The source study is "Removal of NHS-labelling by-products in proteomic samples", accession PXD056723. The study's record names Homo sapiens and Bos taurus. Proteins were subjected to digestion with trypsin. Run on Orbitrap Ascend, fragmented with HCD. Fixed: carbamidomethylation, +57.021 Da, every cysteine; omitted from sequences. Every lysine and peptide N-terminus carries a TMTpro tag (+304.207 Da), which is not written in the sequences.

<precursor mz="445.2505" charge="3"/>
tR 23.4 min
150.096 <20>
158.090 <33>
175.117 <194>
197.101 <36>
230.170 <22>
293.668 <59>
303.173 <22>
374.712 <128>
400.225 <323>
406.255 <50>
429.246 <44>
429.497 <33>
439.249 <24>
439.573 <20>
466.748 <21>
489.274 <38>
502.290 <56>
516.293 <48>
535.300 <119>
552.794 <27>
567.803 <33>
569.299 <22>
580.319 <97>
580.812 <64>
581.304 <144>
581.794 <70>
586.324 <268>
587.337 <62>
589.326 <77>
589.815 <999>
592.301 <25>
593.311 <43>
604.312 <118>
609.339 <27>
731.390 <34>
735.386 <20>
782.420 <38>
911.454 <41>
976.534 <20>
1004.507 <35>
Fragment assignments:
mz,ion
175.117,y1
303.173,y2
489.274,y4
586.324,y5
293.668,y5^2
400.225,y7^2
406.255,b1
535.300,b2
374.712,b4^2
466.748,b6^2
516.293,b7^2
580.319,b8^2
158.090,y1-NH3
569.299,y5-NH3
782.420,y7-NH3
911.454,y8-NH3
731.390,b4-NH3
439.249,precursor-H2O^3
439.573,precursor-NH3^3
Best match: TEGRPSVQR (99%)
Chemical formula: C49[13C]7H97N17[15N]2O18
Explained intensity: 44%
Cleavages seen: 7 of 8
Order not shown by the fragments: G3-R4